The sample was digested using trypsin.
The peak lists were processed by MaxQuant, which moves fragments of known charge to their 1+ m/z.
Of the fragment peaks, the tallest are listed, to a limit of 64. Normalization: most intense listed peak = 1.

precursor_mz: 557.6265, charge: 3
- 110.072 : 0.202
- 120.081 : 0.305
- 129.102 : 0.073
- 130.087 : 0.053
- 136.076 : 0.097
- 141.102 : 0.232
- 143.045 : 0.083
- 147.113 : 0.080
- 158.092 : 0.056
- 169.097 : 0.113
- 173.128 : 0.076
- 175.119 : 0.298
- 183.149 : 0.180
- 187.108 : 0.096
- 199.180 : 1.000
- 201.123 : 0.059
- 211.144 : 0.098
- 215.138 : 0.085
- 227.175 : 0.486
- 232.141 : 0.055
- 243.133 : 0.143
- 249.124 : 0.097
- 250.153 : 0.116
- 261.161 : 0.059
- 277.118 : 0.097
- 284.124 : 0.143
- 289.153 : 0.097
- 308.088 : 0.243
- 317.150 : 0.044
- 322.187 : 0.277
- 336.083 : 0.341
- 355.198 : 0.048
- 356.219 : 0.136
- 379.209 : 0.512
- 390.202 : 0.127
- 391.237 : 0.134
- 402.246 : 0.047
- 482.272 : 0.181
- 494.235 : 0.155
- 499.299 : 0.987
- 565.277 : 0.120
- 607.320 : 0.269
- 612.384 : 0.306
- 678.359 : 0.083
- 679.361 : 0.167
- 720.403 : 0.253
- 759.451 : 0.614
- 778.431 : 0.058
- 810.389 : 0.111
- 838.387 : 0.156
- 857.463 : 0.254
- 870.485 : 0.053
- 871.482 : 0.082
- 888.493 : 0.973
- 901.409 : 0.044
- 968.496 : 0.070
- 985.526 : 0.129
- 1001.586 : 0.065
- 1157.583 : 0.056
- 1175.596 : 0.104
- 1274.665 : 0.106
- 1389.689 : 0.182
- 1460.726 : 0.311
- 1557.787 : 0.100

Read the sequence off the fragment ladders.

Precursor m/z 557.6265 at 3+ works out to 1669.858 Da neutral mass.

y ladder, read from the C-terminal end, beginning with water plus a proton (19.018):
y1 175.119: +156.101 = R
y2 232.141: +57.022 = G
y3 379.209: +147.068 = F
y4 494.235: +115.026 = D
y5 607.320: +113.085 = L/I
y6 720.403: +113.083 = L/I
y7 857.463: +137.060 = H
y8 985.526: +128.063 = Q
y9 1175.596: +190.070 = W(+3.99)
y10 1274.665: +99.069 = V
y11 1389.689: +115.024 = D
y12 1460.726: +71.037 = A
y13 1557.787: +97.061 = P
Last y -> MH+ (whole peptide): 113.08 = L/I

LPADVW(kyn)QHLLDFGR, calculated mass 1669.858 Da, is the peptide that was matched. The ladders do not distinguish L from I.

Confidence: fairly confident, 90%
Peak identities:
* 110.072 = H immonium
* 120.081 = F immonium
* 158.092 = y1-NH3
* 175.119 = y1
* 183.149 = a2
* 211.144 = b2
* 232.141 = y2
* 284.124 = internal PAD
* 379.209 = y3
* 494.235 = y4
* 607.320 = y5
* 720.403 = y6
* 857.463 = y7
* 968.496 = y8-NH3
* 985.526 = y8
* 1157.583 = y9-H2O
* 1175.596 = y9
* 1274.665 = y10
* 1389.689 = y11
* 1460.726 = y12
* 1557.787 = y13